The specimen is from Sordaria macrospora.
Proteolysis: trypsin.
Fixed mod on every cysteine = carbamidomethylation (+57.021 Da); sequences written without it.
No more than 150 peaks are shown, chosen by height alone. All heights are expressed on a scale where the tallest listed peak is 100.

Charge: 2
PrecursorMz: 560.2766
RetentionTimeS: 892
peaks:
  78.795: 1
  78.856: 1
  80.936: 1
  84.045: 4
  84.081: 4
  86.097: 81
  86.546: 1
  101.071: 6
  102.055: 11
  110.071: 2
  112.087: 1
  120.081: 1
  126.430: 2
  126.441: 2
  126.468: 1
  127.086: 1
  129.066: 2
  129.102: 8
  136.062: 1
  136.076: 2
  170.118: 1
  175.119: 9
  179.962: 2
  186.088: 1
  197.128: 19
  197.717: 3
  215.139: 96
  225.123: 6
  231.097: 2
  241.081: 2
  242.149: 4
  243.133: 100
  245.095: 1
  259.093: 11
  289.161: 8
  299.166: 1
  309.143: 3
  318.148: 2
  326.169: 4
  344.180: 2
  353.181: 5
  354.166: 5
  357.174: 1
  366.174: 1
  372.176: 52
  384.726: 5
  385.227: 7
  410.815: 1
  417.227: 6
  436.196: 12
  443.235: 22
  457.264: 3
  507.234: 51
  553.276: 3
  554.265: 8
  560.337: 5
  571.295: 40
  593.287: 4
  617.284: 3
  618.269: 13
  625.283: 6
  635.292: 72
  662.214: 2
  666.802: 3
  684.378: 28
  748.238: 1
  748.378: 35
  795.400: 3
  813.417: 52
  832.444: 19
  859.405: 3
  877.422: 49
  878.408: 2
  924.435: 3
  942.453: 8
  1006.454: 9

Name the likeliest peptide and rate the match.
LEEIQAM(+15.99)NR
Probability correct: 0.99
Other contenders: none found

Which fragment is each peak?
84.045 is imm E-H2O, 86.097 is imm L/I, 101.071 is imm Q, 102.055 is imm E, 112.087 is imm R-NH3, 175.119 is y1, 215.139 is a2, 225.123 is b2-H2O, 231.097 is int EE-CO, 241.081 is int EE-H2O, 242.149 is int IQ, 243.133 is b2, 259.093 is int EE, 289.161 is y2, 318.148 is y5(2+), 344.180 is a3, 354.166 is b3-H2O, 366.174 is y6-NH3(2+), 372.176 is b3, 436.196 is y3, 443.235 is y4-CH4SO, 507.234 is y4, 571.295 is y5-CH4SO, 618.269 is y5-NH3, 635.292 is y5, 684.378 is y6-CH4SO, 748.378 is y6, 813.417 is y7-CH4SO, 859.405 is y7-H2O, 877.422 is y7, 1006.454 is y8

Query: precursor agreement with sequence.
A theoretical m/z of 560.2768 puts the error at -0.3 ppm.

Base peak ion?
That peak, m/z 243.133, is b2: the first 2 residues (LE), charge 1+.

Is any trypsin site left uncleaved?
No site was missed.

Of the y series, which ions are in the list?
y1, y2, y3, y4, y5, y6, y7 and y8.